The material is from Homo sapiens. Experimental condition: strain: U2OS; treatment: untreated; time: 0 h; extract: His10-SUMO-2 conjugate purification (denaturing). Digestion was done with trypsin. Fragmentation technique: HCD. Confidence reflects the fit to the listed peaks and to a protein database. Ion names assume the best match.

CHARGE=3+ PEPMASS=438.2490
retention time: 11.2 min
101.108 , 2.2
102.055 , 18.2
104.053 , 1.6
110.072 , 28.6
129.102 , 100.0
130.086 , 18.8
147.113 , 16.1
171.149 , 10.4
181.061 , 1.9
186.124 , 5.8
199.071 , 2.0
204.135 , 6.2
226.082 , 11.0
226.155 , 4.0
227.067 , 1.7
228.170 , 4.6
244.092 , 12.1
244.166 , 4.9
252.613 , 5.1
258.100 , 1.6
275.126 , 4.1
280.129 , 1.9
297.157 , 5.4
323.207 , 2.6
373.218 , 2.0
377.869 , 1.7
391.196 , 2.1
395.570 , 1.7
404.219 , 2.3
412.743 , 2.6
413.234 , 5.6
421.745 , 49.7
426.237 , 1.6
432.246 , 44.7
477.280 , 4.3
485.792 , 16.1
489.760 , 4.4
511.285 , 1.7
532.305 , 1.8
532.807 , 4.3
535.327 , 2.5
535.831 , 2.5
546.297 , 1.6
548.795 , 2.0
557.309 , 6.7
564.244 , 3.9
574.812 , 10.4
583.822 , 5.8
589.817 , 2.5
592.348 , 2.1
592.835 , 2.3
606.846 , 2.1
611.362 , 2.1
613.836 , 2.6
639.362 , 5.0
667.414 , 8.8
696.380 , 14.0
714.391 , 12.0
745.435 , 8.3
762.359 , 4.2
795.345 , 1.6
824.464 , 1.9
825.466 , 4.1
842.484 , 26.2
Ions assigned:
147.113  y1+ +K
204.135  y2+ +G
745.435  y7+
373.218  y7++
842.484  y8+ +P
421.745  y8++
485.792  y9++ +K
535.327  y10++ +V
592.348  y11++ +N
244.092  b2+ +EN
583.822  b11++
129.102  y1-H2O+
130.086  y1-NH3+
186.124  y2-H2O+
412.743  y8-H2O++
413.234  y8-NH3++
477.280  y9-NH3++
226.082  b2-H2O+
227.067  b2-NH3+
489.760  b9-H2O++
546.297  b10-H2O++
574.812  b11-H2O++
102.055  a1+
432.246  parent-H2O+++
226.155  internal KP
228.170  internal VK
101.108  imm(K)
535.831  y10++ M+1
Best candidate: ENVKPSGRQIGK
Probability: 0.99
Chemical formula: C55H97N19O18
Calculated monoisotopic mass: 1311.7259 Da
Bonds covered: 7 of 11
Source protein: THO complex subunit 2 (THOC2, Q8NI27)
Protein positions: 559-570
Observed mass: 1311.725 Da